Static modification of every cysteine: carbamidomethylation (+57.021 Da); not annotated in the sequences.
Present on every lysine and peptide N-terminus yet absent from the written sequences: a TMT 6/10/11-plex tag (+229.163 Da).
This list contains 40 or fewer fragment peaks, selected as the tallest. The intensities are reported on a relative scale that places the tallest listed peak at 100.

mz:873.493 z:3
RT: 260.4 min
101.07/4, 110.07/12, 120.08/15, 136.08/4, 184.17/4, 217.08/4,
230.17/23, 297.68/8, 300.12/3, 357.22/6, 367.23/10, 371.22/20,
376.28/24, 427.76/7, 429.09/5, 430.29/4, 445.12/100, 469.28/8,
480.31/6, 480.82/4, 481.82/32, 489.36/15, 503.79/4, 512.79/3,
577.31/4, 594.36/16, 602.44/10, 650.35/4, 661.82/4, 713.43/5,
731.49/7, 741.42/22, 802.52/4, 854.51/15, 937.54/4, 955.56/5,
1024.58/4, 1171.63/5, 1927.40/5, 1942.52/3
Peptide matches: {"HLNFLTSEQALADFAELIK": "99%"}
Chemical formula: C115[13C]8H194N26[15N]2O34
Intensity explained: 60%
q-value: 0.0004
Organism: Homo sapiens
Measured neutral mass: 2617.457 Da
Order not fixed by the main ion series: S7-E8, A10-F14
Identified fragments:
101.07 imm(Q)
110.07 imm(H)
120.08 imm(F)
217.08 int. SE
230.17 intact tag
297.68 b3^2
367.23 b1
371.22 b4^2
376.28 y1
427.76 b5^2
469.28 b6-H2O^2
480.31 b2
489.36 y2
512.79 b7-H2O^2
577.31 b8-H2O^2
594.36 b3
602.44 y3
650.35 b9^2
713.43 a4
731.49 y4
741.42 b4
802.52 y5
854.51 b5
937.54 b6-H2O
955.56 b6
1024.58 b7-H2O
1171.63 b8

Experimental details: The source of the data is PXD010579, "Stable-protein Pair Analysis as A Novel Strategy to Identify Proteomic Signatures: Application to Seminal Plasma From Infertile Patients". The sample was sourced from Homo sapiens. The study sought seminal plasma proteome signatures of infertile men grouped by semen parameters (normozoospermic, asthenozoospermic, oligozoospermic, azoospermic; 4 each). It used TMT 10-plex quantification in two multiplex pools, each with 8 patient samples plus a pooled internal control, and analysed stable-protein pairs. The single deposited run is one multiplexed pool mixing several patient groups. The sample: material: seminal plasma. Digestion protease: trypsin. Fragmentation by HCD; spectra measured on LTQ Orbitrap Velos.